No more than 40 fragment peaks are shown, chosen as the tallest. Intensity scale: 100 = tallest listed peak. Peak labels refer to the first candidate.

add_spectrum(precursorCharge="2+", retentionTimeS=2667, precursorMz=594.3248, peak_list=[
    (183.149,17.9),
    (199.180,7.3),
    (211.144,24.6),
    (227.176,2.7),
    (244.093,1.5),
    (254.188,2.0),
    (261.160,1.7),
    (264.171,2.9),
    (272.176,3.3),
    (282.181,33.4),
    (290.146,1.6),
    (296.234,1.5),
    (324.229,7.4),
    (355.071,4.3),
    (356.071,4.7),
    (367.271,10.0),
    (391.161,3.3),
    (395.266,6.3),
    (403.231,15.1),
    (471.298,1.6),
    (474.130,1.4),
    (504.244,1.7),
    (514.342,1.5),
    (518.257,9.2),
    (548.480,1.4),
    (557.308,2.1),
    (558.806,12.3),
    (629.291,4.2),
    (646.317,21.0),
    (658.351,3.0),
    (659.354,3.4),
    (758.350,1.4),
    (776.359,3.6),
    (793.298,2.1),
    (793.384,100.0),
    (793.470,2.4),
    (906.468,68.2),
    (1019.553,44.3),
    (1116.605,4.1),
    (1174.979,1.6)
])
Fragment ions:
y2	290.146
y3	403.231
y4	518.257
y5	646.317
y6	793.384
y7	906.468
y8	1019.553
y9	1116.605
y9++	558.806
b3	282.181
b4	395.266
y5-NH3	629.291
y6-NH3	776.359
b3-H2O	264.171
a3	254.188
a4	367.271
internal PL-CO	183.149
internal LI-CO	199.180
internal PL	211.144
internal LI	227.176
internal QD	244.093
internal IF	261.160
internal PLI	324.229
internal FQD	391.161
internal PLIF	471.298
internal IFQD	504.244
Rank 1: APLIFQDLDR 0.99
PTMs: none; Formula: C54H86N14O16; Calculated mass: 1186.6346 Da; Intensity explained: 92%; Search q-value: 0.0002; Source protein: Glycogen phosphorylase family protein (CT1596, Q8KC30); Residues: 506-515; Organism: Chlorobaculum tepidum; Neutral mass: 1186.635 Da; Order not fixed by the main ion series: D9-R10

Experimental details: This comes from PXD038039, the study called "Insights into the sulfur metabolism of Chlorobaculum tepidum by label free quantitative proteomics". Sample: Chlorobaculum tepidum TLS. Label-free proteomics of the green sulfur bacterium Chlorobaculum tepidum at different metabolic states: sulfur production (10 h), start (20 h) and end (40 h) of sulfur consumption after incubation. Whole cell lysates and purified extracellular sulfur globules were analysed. The sample: material: extracellular sulfur globules; time: 20 hours post incubation. The protease used was trypsin. Precursors were fragmented using HCD.